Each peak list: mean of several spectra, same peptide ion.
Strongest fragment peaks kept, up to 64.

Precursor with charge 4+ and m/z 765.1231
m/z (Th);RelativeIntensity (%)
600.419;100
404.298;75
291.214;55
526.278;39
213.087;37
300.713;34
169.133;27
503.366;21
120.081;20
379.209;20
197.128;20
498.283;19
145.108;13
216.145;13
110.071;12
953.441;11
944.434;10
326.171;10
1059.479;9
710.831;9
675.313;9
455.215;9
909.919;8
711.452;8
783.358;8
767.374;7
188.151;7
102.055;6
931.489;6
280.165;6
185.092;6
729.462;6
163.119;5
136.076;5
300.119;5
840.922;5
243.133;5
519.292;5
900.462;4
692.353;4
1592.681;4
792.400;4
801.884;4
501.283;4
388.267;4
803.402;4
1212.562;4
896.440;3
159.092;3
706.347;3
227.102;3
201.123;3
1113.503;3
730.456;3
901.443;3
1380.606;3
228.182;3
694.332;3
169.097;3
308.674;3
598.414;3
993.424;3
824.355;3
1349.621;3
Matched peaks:
m/z 291.214: y1
m/z 404.298: y2
m/z 503.366: y3
m/z 600.419: y4
m/z 300.713: y4^2+
m/z 729.462: y5
m/z 216.145: b1
m/z 379.209: b2
m/z 526.278: b3
m/z 783.358: b5
m/z 896.440: b6
m/z 1113.503: b8
m/z 1212.562: b9
m/z 1349.621: b10
m/z 675.313: b10^2+
m/z 710.831: b11^2+
m/z 767.374: b12^2+
m/z 711.452: y5-H2O
m/z 801.884: b13-H3PO4^2+
m/z 909.919: b15-H3PO4^2+
m/z 993.424: b16-H2O^2+
m/z 1059.479: b18-H3PO4^2+
m/z 188.151: a1
m/z 498.283: a3
m/z 169.133: internal PV-CO
m/z 185.092: internal SP
m/z 197.128: internal PV
m/z 213.087: internal PD
m/z 227.102: internal EP
m/z 243.133: internal LE
m/z 300.119: internal DSP
m/z 326.171: internal PDL
m/z 455.215: internal PDLE
m/z 102.055: immonium E
m/z 110.071: immonium H
m/z 120.081: immonium F
m/z 136.076: immonium Y
m/z 145.108: cleaved tag
m/z 730.456: y5 isotope
Peptide: [iTRAQ4plex]-AYFPC[Carbamidomethyl]IGC[Carbamidomethyl]VHAIS[Phospho]TDSPDLEPVLK[iTRAQ4plex] [60%]; alternatively [iTRAQ4plex]-AYFPC[Carbamidomethyl]IGC[Carbamidomethyl]VHAISTDS[Phospho]PDLEPVLK[iTRAQ4plex] [30%]; alternatively [iTRAQ4plex]-AYFPC[Carbamidomethyl]IGC[Carbamidomethyl]VHAIST[Phospho]DSPDLEPVLK[iTRAQ4plex] [10%]
These differ only in where the modification sits.
From protein: Kininogen-1 (Kng1, O08677)
Protein positions: 137-160
Taxon: Mus musculus

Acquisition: Species of origin: Mus musculus. Note that fragmentation was by HCD.